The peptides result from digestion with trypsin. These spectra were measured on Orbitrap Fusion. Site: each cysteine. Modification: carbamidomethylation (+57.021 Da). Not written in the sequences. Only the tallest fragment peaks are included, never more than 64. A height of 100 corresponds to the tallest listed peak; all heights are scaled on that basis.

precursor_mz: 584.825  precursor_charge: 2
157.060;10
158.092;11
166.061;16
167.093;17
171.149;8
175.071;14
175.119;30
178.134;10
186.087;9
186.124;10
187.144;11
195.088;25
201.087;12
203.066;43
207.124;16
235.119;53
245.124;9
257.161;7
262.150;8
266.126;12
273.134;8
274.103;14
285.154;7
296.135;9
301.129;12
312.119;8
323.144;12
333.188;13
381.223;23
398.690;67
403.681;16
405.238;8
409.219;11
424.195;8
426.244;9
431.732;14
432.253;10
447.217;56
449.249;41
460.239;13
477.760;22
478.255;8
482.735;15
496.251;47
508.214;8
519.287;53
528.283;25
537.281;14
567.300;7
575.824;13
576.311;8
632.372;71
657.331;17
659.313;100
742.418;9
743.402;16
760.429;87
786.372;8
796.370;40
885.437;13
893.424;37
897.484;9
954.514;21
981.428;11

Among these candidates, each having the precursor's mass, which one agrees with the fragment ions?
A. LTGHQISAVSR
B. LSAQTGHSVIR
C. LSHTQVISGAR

A - LTGHQISAVSR.

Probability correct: 0.99
Ion assignments: 175.12 is y1 | 262.15 is y2 | 432.25 is y4 | 519.29 is y5 | 632.37 is y6 | 760.43 is y7 | 897.48 is y8 | 449.25 is y8^2+ | 954.51 is y9 | 477.76 is y9^2+ | 528.28 is y10^2+ | 409.22 is b4 | 537.28 is b5 | 158.09 is y1-NH3 | 245.12 is y2-NH3 | 742.42 is y7-H2O | 743.40 is y7-NH3 | 187.14 is a2 | 381.22 is a4 | 575.82 is precursor-H2O^2+ | 576.31 is precursor-NH3^2+ | 296.14 is int. TGH | 323.14 is int. GHQ | 424.20 is int. TGHQ
Probably co-isolated: SDAPHYYTGR (2+, m/z 583.76): 203.07 is b2 | 274.10 is b3 | 333.19 is y3 | 496.25 is y4 | 508.21 is b5 | 659.31 is y5 | 796.37 is y6 | 893.42 is y7